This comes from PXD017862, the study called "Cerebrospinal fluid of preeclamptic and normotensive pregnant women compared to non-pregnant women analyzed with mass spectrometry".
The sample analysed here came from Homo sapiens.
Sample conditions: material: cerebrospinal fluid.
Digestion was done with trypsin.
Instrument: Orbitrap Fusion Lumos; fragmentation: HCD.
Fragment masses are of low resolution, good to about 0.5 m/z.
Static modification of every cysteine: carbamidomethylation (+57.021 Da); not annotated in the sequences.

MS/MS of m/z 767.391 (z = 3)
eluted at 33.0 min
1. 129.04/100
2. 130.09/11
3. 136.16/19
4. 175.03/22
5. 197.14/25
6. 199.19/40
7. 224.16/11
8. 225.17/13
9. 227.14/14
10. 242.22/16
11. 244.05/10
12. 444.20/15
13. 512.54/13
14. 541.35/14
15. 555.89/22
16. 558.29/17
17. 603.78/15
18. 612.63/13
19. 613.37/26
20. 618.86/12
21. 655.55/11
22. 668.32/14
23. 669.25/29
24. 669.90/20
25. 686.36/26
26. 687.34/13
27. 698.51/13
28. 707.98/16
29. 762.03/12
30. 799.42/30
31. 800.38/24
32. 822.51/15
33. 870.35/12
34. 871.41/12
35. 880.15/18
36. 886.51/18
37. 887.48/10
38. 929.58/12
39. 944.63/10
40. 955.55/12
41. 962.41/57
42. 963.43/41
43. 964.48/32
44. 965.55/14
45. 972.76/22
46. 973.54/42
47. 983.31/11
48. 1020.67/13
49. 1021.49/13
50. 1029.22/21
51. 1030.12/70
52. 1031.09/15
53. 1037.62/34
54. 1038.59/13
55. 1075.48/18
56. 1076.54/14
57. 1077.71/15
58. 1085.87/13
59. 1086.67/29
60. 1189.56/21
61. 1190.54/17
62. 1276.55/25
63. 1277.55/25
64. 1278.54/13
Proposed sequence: KLISVDTEHSN[Deamidated]IYLQNGPDR (prob. 80%)
Measured neutral mass: 2299.151 Da
Peak annotations: y18++ (1030.12); y8 (962.41); y17++ (973.54); y8 iso1 (963.43); y7 (799.42); y19++ (1086.67); y6-NH3 (669.25); y6 (686.36); b11++ (613.37); y1 (175.03); b10++ (555.89); b12++ (669.90); imm(Y) (136.16); b8 (886.51); y9 (1075.48); y5 (558.29); b2 (242.22); y12++ (707.98); y4 (444.20); y6-H2O (668.32); y9 iso1 (1076.54); b5 (541.35); b2-NH3 (225.17); y6 iso1 (687.34); b9++ (512.54); b2-H2O (224.16); b8 iso1 (887.48)